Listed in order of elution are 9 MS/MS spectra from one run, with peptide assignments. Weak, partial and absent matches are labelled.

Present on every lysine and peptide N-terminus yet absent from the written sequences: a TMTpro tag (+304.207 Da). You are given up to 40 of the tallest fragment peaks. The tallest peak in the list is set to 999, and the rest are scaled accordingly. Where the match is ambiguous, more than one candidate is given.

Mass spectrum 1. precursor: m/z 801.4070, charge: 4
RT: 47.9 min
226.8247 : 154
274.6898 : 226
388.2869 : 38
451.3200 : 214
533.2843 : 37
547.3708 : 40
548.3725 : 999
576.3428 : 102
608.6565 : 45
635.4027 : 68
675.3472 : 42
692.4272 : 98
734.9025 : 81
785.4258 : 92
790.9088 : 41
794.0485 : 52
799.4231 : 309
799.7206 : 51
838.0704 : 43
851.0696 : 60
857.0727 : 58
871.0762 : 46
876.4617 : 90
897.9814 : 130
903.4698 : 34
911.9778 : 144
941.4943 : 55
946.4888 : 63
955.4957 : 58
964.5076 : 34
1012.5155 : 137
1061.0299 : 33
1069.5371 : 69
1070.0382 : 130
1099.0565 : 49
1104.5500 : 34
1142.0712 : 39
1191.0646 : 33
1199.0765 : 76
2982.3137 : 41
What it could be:
  RDVRPPAGWEEPGASNNSGDNGSPK (99%)
Elemental formula: C123[13C]14H214N38[15N]4O46 | Explained intensity: 74%
Marked peaks: 274.6898: y2 2+; 451.3200: y1; 548.3725: y2; 576.3428: b2; 635.4027: y3; 675.3472: b16 3+; 692.4272: y4; 734.9025: b10 2+; 790.9088: b11-NH3 2+; 799.4231: b11 2+; 799.7206: b20 3+; 876.4617: b13 2+; 911.9778: b14 2+; 946.4888: b15-H2O 2+; 955.4957: b15 2+; 1012.5155: b16 2+; 1061.0299: b17-NH3 2+; 1069.5371: b17 2+; 1070.0382: b17 2+ iso1; 1104.5500: b18-NH3 2+; 1199.0765: b20 2+

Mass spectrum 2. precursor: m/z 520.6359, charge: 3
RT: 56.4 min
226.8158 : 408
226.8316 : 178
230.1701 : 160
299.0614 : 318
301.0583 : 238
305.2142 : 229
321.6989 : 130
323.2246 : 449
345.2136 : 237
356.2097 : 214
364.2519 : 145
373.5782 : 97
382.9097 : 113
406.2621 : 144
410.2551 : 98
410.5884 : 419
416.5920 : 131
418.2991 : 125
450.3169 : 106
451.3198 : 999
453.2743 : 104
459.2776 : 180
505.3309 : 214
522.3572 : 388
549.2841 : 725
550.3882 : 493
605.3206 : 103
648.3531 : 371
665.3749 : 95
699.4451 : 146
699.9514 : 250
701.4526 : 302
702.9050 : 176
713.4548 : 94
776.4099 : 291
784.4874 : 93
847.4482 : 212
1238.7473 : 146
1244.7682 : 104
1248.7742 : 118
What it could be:
  EDVQAYVK (99%)
Elemental formula: C58[13C]14H116N12[15N]4O21 | Explained intensity: 38%
Marked peaks: 305.2142: intact tag; 406.2621: a1; 451.3198: y1; 549.2841: b2; 550.3882: y2; 648.3531: b3; 713.4548: y3; 776.4099: b4; 784.4874: y4; 847.4482: b5

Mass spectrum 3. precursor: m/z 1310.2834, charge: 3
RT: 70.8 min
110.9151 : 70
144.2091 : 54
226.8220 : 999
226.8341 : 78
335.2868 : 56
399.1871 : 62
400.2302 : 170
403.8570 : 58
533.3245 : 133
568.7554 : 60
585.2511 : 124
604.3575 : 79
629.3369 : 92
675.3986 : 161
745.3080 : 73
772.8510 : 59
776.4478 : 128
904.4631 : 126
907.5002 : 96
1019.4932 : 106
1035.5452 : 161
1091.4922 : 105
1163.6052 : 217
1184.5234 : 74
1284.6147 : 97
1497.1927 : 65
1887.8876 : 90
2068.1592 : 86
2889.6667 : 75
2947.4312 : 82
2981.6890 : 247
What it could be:
  LDAATMQQPVSDADIQSYYDQHQDQFTQPQR (45%)
  LDAATMQQPVSDADLQSYYDQHQDQFTQPQR (45%)
Marked peaks (first sequence): 399.1871: int(PVSD); 400.2302: y3; 533.3245: b2; 585.2511: int(PVSDAD); 604.3575: b3; 629.3369: y5; 675.3986: b4; 776.4478: b5; 904.4631: y7; 1019.4932: y8; 1035.5452: b7; 1091.4922: y17 2+; 1163.6052: b8; 1184.5234: y19 2+; 1284.6147: y10

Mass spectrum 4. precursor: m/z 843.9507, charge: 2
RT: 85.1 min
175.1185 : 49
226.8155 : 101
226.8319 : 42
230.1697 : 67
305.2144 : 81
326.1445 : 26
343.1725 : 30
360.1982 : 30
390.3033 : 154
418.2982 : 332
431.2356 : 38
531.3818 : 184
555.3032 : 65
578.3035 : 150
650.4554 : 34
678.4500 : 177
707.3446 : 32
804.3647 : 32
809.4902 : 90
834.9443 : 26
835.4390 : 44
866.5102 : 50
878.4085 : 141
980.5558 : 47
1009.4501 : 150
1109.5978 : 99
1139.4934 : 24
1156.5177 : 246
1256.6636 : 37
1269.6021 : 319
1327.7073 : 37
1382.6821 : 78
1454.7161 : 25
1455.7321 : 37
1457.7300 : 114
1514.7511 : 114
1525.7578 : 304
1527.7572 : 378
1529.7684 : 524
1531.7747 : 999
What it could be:
  LLFMGNEFAQGR (99%)
Elemental formula: C70[13C]7H120N18[15N]2O20S | Explained intensity: 48%
Marked peaks: 175.1185: y1; 305.2144: intact tag; 343.1725: y3-NH3; 360.1982: y3; 390.3033: a1; 418.2982: b1; 431.2356: y4; 531.3818: b2; 578.3035: y5; 650.4554: a3; 678.4500: b3; 707.3446: y6; 804.3647: y7-NH3; 809.4902: b4; 834.9443: p-H2O 2+; 835.4390: p-NH3 2+; 866.5102: b5; 878.4085: y8; 980.5558: b6; 1009.4501: y9; 1109.5978: b7; 1139.4934: y10-NH3; 1156.5177: y10; 1256.6636: b8; 1269.6021: y11; 1327.7073: b9

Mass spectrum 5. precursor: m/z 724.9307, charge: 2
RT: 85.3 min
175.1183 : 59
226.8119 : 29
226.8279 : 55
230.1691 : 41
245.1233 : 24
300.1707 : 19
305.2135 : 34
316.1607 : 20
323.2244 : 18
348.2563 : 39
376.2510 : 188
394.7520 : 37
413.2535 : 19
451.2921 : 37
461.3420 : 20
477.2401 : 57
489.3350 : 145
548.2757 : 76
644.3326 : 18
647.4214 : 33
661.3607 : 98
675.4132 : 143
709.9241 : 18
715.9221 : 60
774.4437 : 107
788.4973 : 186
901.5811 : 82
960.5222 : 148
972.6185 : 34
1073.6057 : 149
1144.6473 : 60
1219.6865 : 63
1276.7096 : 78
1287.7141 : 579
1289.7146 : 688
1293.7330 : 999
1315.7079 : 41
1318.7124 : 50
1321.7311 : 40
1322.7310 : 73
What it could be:
  ALWLLAGSASR (99%)
Elemental formula: C60[13C]7H110N16[15N]2O17 | Explained intensity: 37%
Marked peaks: 175.1183: y1; 245.1233: y2-NH3; 305.2135: intact tag; 316.1607: y3-NH3; 348.2563: a1; 376.2510: b1; 413.2535: int(LWL); 461.3420: a2; 477.2401: y5; 489.3350: b2; 548.2757: y6; 644.3326: y7-NH3; 647.4214: a3; 661.3607: y7; 675.4132: b3; 715.9221: p-H2O 2+; 774.4437: y8; 788.4973: b4; 901.5811: b5; 960.5222: y9; 972.6185: b6; 1073.6057: y10

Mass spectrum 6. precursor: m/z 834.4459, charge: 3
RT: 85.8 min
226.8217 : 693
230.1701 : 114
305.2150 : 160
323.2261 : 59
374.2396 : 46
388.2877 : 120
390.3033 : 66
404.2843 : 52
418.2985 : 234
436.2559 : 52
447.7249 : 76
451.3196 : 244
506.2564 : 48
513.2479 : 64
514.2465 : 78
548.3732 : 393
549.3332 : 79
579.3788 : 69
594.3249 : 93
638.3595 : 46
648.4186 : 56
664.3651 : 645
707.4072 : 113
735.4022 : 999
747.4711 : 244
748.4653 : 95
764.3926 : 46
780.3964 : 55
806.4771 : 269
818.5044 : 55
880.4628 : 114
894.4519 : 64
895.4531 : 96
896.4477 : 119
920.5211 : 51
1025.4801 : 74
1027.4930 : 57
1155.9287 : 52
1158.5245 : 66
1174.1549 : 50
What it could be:
  WFAGNMQSTGLWAPAQK (90%)
Elemental formula: C103[13C]14H175N25[15N]4O29S | Explained intensity: 16%
Marked peaks: 305.2150: intact tag; 374.2396: y4 2+; 451.3196: y1; 579.3788: y2; 638.3595: b2; 747.4711: y4; 818.5044: y5; 880.4628: b5

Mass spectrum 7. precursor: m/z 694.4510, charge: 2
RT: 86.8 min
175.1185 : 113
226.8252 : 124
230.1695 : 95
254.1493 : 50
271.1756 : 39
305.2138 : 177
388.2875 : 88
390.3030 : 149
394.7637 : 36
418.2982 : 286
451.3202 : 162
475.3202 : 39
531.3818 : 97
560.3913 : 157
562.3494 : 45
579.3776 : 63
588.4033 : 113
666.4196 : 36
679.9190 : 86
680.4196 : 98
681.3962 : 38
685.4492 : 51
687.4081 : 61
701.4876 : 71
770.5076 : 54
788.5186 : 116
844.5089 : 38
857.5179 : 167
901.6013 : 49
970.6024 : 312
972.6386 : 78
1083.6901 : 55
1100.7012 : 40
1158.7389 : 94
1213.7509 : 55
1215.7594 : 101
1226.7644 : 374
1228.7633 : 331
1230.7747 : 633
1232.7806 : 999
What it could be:
  ILGISLAQLR (99%)
Elemental formula: C57[13C]7H115N15[15N]2O16 | Explained intensity: 34%
Marked peaks: 175.1185: y1; 271.1756: y2-NH3; 305.2138: intact tag; 390.3030: a1; 418.2982: b1; 531.3818: b2; 588.4033: b3; 685.4492: p-H2O 2+; 687.4081: y6; 701.4876: b4; 770.5076: b5-H2O; 788.5186: b5; 857.5179: y8; 901.6013: b6; 970.6024: y9; 972.6386: b7; 1100.7012: b8

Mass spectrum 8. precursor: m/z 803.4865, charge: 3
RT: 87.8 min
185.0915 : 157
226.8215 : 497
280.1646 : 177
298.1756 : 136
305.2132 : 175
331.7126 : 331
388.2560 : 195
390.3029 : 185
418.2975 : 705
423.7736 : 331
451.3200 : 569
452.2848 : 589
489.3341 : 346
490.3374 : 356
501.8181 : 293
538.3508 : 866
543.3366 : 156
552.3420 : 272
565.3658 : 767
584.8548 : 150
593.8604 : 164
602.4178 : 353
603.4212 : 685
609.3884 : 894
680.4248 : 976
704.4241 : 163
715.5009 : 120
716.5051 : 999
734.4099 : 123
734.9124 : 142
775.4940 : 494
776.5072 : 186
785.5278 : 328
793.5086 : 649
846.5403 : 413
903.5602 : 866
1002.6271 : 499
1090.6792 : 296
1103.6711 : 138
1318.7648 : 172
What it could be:
  IFPIAGVTTNPSIIAASK (99%)
Elemental formula: C99[13C]14H188N22[15N]4O30 | Explained intensity: 59%
Marked peaks: 185.0915: int(PS); 280.1646: int(PSI-H2O); 298.1756: int(PSI); 305.2132: intact tag; 331.7126: y4-H2O 2+; 388.2560: y5-H2O 2+; 390.3029: a1; 418.2975: b1; 451.3200: y1; 538.3508: y2; 565.3658: b2; 593.8604: y9-H2O 2+; 609.3884: y3; 680.4248: y4; 793.5086: y5; 846.5403: b5; 903.5602: b6; 1002.6271: b7; 1090.6792: y8; 1103.6711: b8; 1318.7648: b10

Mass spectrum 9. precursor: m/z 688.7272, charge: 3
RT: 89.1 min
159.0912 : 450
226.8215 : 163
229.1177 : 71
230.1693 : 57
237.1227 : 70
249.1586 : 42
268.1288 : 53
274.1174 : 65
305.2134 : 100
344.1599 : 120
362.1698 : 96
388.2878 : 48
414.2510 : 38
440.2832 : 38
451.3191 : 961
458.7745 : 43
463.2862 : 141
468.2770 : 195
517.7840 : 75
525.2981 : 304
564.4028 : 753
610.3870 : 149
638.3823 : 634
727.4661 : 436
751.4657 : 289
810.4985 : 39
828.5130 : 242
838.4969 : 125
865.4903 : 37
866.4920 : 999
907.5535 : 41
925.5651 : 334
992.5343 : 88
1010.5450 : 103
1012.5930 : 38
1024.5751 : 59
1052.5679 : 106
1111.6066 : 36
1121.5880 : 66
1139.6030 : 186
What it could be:
  YGILDWSPTYLK (99%)
Elemental formula: C87[13C]14H152N16[15N]4O25 | Explained intensity: 90%
Marked peaks: 159.0912: immonium W; 229.1177: int(LD); 274.1174: int(WS); 305.2134: intact tag; 344.1599: int(PTY-H2O); 362.1698: int(PTY); 440.2832: a1; 451.3191: y1; 463.2862: y5 2+; 468.2770: b1; 525.2981: b2; 564.4028: y2; 610.3870: a3; 638.3823: b3; 727.4661: y3; 751.4657: b4; 810.4985: y4-H2O; 828.5130: y4; 838.4969: a5; 866.4920: b5; 907.5535: y5-H2O; 925.5651: y5; 1012.5930: y6; 1024.5751: a6; 1052.5679: b6; 1111.6066: a7; 1121.5880: b7-H2O; 1139.6030: b7

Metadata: The protein sample was treated with trypsin for digestion. The spectra were recorded on Orbitrap Fusion Lumos.